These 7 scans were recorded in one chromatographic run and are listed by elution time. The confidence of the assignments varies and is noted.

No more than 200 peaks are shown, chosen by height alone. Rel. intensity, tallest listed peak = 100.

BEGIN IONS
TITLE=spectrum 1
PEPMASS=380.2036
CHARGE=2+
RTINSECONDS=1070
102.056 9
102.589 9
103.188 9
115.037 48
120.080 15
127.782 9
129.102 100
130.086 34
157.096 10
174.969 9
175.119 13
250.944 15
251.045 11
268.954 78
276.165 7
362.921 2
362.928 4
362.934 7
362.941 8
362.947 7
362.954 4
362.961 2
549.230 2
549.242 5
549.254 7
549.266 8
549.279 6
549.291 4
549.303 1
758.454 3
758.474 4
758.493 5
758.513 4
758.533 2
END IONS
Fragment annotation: no ion series assigned
Putative peptide: unassigned
Measured neutral mass: 758.393 Da

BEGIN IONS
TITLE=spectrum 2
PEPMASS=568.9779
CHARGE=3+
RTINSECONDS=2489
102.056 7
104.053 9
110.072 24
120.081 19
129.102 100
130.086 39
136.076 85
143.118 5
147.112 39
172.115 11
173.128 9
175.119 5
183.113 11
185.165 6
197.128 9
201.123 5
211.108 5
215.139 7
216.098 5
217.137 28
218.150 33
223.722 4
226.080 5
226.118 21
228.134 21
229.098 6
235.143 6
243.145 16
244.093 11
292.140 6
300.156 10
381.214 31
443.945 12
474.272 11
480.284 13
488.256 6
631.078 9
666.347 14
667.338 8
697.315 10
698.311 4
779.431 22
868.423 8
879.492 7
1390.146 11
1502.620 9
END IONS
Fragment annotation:
immonium E	102.056
y(1)-H2O	129.102
y(1)-NH3	130.086
immonium Y	136.076
y(1)	147.112
y(2)-NH3	201.123
b(2)-NH3	211.108
internal NE-CO	216.098
y(2)	218.150
b(2)	228.134
internal NK	243.145
internal NE	244.093
internal IAD	300.156
y(3)	381.214
y(4)	480.284
y(6)	666.347
y(7)	779.431
Putative peptide: INEENKVVIADVYAK, high, 99%
PTMs: none | Elemental formula: C76H125N19O25 | Calculated mass: 1703.9094 Da | Precursor mass error: +1.4 ppm | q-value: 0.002 | Measured neutral mass: 1703.912 Da | Residues the ladder does not order: I1-N2, E3-V8, A10-D11

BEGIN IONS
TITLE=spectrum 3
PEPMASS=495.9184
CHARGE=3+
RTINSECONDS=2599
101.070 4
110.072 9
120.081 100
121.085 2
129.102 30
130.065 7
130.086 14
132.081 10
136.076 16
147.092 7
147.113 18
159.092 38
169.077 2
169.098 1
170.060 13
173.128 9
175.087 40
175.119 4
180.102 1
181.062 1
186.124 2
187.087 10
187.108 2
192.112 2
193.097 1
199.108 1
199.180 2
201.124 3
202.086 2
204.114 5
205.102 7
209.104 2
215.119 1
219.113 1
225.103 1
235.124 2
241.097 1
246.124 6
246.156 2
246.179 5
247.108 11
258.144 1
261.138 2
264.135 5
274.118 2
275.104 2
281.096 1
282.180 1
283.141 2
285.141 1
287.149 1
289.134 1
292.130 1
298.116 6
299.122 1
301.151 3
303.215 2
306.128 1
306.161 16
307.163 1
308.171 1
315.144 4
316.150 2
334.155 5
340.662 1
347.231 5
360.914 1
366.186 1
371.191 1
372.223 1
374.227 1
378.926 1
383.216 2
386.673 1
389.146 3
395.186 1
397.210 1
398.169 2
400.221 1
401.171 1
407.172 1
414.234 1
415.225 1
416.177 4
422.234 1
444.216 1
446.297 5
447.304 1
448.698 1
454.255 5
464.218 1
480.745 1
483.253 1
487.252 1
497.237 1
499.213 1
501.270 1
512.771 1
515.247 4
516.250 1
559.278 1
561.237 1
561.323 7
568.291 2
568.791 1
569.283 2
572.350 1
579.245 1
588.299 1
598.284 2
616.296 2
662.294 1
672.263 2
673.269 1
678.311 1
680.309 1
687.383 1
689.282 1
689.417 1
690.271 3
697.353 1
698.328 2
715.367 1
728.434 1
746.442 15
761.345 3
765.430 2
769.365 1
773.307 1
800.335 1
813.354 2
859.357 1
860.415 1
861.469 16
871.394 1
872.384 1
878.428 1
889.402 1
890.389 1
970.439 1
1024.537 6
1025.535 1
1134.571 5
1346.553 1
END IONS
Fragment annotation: no ion series assigned
Putative peptide: not identified
Measured neutral mass: 1484.733 Da

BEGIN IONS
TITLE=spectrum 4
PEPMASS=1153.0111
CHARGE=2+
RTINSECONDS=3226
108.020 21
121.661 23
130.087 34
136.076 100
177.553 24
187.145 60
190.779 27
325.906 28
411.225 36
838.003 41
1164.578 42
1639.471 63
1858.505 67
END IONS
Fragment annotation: no ion series assigned
Putative peptide: unidentified
Measured neutral mass: 2304.008 Da

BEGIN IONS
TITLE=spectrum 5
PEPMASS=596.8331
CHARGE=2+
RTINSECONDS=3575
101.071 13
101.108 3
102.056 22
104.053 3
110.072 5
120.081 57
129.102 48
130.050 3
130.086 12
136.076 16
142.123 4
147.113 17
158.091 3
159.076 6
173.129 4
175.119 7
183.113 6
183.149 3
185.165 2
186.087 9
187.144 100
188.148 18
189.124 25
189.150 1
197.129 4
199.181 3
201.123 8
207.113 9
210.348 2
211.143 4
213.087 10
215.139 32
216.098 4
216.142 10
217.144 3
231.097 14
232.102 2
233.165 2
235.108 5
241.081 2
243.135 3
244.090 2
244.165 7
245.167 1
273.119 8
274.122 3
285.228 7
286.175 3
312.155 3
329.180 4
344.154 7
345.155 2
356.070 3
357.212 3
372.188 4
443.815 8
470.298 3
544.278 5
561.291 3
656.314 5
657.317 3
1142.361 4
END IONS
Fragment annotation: no ion series assigned
Putative peptide: unidentified
Measured neutral mass: 1191.652 Da

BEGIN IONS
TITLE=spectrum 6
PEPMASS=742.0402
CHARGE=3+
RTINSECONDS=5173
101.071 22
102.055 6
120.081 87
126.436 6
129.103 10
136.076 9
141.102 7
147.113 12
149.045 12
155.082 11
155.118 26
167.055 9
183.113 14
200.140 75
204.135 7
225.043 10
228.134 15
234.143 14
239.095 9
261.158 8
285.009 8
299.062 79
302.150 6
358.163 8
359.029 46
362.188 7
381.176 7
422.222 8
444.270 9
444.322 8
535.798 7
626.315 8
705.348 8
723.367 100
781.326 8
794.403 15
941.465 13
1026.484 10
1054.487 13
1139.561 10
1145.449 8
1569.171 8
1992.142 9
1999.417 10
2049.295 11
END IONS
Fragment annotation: no ion series assigned
Putative peptide: no peptide assigned
Measured neutral mass: 2223.099 Da

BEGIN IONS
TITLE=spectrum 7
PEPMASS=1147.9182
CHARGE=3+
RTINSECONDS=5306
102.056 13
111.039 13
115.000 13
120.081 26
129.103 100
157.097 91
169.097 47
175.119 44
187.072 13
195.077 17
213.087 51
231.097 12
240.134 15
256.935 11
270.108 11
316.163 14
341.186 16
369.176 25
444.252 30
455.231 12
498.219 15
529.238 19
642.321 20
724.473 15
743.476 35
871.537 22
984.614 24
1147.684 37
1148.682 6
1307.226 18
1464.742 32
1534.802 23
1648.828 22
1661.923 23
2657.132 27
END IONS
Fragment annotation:
immonium E	102.056
immonium F	120.081
a(2)	129.103
b(2)	157.097
internal PA	169.097
y(1)	175.119
internal ET-H2O	213.087
internal ET	231.097
internal PAF	316.163
b(4)-H2O	369.176
b(5)-H2O	498.219
y(7)	743.476
y(8)	871.537
y(9)	984.614
y(14)	1661.923
Putative peptide: GVETEPAFSGSIIDTFEKQEEYIQAASLLLR, low, 60%
Measured neutral mass: 3440.733 Da

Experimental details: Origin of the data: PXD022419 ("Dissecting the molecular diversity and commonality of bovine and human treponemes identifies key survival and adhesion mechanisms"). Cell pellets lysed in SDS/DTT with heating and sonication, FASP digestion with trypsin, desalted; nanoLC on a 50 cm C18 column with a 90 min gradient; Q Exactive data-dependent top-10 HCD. The sample: material: cell pellet. The digest was prepared with trypsin. The instrument was Q Exactive.